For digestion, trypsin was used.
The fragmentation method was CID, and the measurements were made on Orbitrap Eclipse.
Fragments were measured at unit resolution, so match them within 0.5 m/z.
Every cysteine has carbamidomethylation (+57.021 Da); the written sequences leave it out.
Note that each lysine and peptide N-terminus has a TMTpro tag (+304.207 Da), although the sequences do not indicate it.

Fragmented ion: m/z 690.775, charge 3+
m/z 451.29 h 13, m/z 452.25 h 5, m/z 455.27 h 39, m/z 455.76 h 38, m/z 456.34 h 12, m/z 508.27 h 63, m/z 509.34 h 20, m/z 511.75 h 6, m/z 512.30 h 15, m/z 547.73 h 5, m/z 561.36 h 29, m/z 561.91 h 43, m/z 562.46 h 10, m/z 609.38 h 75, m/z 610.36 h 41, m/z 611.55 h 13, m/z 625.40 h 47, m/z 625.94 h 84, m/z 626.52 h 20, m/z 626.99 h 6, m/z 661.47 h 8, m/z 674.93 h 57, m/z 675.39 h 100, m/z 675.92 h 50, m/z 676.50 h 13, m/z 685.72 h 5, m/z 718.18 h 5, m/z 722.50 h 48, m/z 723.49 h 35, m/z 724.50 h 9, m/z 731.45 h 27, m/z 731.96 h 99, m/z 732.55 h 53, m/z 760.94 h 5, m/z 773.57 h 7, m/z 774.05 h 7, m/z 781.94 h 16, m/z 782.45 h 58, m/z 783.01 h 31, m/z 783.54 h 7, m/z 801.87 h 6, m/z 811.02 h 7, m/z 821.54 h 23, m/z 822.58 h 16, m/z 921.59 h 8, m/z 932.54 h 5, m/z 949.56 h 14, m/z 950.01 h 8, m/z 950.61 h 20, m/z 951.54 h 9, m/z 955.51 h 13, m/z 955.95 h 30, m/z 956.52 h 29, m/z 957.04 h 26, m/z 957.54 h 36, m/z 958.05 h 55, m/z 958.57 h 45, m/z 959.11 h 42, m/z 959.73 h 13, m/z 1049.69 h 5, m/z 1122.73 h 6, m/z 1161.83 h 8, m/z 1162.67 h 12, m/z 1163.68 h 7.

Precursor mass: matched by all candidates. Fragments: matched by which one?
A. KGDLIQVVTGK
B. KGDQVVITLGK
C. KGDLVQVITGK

Choose C, KGDLVQVITGK. Matched ions (b and y): 8 for A, 7 for B and 14 for C.

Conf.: 99%
Labelled peaks:
y1: 451.29
y1 iso1: 452.25
b3++: 455.27
y2: 508.27
y2 iso1: 509.34
b4++: 511.75
b5++: 561.36
y3: 609.38
b6++: 625.40
b7++: 675.39
y4: 722.50
b8++: 731.96
b9++: 782.45
y5: 821.54
y6-NH3: 932.54
y6: 949.56
y8: 1161.83